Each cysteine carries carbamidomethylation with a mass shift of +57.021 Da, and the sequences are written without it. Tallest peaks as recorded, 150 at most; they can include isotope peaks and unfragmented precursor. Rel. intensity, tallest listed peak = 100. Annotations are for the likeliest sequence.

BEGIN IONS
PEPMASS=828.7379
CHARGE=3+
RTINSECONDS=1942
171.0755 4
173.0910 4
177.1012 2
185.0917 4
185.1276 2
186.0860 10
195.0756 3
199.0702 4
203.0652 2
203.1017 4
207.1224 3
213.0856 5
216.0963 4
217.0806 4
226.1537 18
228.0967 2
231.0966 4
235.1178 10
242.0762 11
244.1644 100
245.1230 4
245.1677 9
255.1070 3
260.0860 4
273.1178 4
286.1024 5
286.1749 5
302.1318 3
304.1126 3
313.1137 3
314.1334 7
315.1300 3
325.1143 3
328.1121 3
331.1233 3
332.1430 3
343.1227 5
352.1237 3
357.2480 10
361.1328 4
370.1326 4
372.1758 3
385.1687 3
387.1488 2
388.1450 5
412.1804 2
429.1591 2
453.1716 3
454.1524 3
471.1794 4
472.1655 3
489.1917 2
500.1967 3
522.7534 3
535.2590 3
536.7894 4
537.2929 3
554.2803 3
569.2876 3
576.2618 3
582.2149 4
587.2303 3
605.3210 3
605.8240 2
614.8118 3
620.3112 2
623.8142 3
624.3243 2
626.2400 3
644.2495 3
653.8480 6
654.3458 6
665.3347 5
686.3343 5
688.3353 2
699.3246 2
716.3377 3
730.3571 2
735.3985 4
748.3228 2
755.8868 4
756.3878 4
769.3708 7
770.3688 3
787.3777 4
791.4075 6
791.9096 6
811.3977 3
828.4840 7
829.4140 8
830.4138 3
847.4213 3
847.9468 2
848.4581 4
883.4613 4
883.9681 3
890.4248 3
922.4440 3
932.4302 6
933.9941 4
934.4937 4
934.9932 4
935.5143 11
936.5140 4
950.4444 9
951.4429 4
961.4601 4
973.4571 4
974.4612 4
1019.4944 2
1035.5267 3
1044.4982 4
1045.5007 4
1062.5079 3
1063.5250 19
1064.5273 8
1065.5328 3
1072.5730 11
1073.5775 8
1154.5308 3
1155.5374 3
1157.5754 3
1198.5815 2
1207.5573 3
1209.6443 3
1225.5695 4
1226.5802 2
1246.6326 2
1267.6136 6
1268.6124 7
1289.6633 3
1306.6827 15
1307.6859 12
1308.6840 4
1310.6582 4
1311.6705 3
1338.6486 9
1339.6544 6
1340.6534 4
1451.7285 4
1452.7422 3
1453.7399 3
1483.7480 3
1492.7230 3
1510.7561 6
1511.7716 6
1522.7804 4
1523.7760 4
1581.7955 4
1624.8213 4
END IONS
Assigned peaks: {"244.16": "y(2)", "357.25": "y(3)", "735.40": "y(6)", "935.51": "y(8)", "1072.57": "y(9)", "536.79": "y(9)(2+)", "605.32": "y(10)(2+)", "1306.68": "y(11)", "653.85": "y(11)(2+)", "755.89": "y(13)(2+)", "1581.80": "y(14)", "791.41": "y(14)(2+)", "847.95": "y(15)(2+)", "883.46": "y(16)(2+)", "933.99": "y(17)(2+)", "186.09": "b(3)", "273.12": "b(4)", "388.15": "b(5)", "489.19": "b(6)", "932.43": "b(19)(2+)", "226.15": "y(2)-H2O", "1289.66": "y(11)-NH3", "255.11": "b(4)-H2O", "370.13": "b(5)-H2O", "471.18": "b(6)-H2O", "245.12": "a(4)", "173.09": "internal-TA", "185.13": "internal-AL", "199.07": "internal-DT-H2O", "203.07": "internal-SD", "203.10": "internal-TE-CO", "207.12": "internal-PH-CO", "213.09": "internal-TE-H2O", "216.10": "internal-NT", "217.08": "internal-DT", "231.10": "internal-TE", "235.12": "internal-PH", "242.08": "internal-GSD-H2O", "260.09": "internal-GSD", "286.10": "internal-SDT-H2O", "286.17": "internal-TAL", "302.13": "internal-ETA", "304.11": "internal-SDT", "314.13": "internal-TET-H2O", "331.12": "internal-AGSD", "332.14": "internal-TET", "361.13": "internal-GSDT", "372.18": "internal-PHH", "686.33": "internal-PHHSIN", "245.17": "y(2) isotope", "537.29": "y(9)(2+) isotope", "605.82": "y(10)(2+) isotope", "654.35": "y(11)(2+) isotope", "756.39": "y(13)(2+) isotope", "791.91": "y(14)(2+) isotope", "883.97": "y(16)(2+) isotope", "934.49": "y(17)(2+) isotope", "934.99": "y(17)(2+) 2nd isotope", "936.51": "y(8) isotope", "1073.58": "y(9) isotope", "1307.69": "y(11) isotope", "1308.68": "y(11) 2nd isotope"}
Interpretation: GAGSDTETALAGFPHHSINTYLPK (prob. 99%)
Formula: C110H166N30O36; Calculated mass: 2483.2081 Da; Precursor mass error: -6.5 ppm; Bond coverage: 17 of 23; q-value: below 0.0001; Source protein: DNA mismatch repair protein MutS (mutS, A5FJ63); Precursor neutral mass: 2483.192 Da

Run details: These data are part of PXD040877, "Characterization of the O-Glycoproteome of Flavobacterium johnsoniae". The biological material was derived from Flavobacterium johnsoniae UW101. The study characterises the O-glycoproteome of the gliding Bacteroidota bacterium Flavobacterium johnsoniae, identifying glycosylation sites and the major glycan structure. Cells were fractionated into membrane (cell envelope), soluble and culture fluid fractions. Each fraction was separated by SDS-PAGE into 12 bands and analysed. Conditions of this sample: strain: UW101; material: soluble fraction; extract: SDS-PAGE gel bands, trypsin digest. Proteins were subjected to digestion with trypsin. What were the spectra measured on? Orbitrap Fusion Lumos.